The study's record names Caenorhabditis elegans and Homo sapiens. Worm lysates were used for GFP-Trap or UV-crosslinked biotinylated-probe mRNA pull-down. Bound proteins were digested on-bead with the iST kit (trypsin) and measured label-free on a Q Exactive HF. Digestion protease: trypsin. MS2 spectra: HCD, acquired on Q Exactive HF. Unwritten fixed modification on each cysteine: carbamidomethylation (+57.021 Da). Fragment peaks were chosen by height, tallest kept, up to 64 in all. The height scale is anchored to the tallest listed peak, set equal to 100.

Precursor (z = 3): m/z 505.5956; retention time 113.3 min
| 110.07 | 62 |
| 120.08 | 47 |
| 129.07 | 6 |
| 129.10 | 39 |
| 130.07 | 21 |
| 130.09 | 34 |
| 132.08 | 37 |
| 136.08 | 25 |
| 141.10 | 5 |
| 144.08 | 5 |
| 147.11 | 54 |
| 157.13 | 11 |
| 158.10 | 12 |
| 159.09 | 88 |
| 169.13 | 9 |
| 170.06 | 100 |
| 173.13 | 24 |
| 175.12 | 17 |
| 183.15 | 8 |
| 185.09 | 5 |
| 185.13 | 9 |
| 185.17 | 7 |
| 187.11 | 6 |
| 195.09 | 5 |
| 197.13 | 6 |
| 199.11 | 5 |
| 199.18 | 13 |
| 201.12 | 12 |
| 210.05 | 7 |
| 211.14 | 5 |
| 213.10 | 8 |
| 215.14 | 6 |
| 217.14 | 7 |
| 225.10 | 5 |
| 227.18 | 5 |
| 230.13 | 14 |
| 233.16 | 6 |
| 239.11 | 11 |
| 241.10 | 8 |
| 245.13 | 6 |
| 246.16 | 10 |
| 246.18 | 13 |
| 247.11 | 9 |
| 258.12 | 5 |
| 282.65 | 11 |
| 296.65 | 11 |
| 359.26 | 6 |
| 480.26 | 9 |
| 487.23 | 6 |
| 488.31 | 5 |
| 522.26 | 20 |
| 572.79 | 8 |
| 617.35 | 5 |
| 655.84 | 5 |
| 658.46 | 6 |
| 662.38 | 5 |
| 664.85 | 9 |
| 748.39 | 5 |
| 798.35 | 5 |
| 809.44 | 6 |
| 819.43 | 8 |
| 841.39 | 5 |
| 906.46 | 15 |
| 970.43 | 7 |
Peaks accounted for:
147.11: y1+ +K
246.18: y2+ +V
359.26: y3+ +L
488.31: y4+ +E
617.35: y5+ +E
748.39: y6+ +M
819.43: y7+ +A
906.46: y8+ +S
522.26: y9++ +H
572.79: y10++ +T
664.85: y12++ +AL
258.12: b2+ +WA
129.10: y1-H2O+
130.09: y1-NH3+
655.84: y12-H2O++
230.13: a2+
110.07: immonium H
159.09: immonium W
Proposed peptides:
- WALTHSAMEELVK (99%)
Modifications: none
Share of listed intensity explained: 41%
Backbone bonds with an ion: 12 of 12
Measured neutral mass: 1513.765 Da
Residues the ladder does not order: none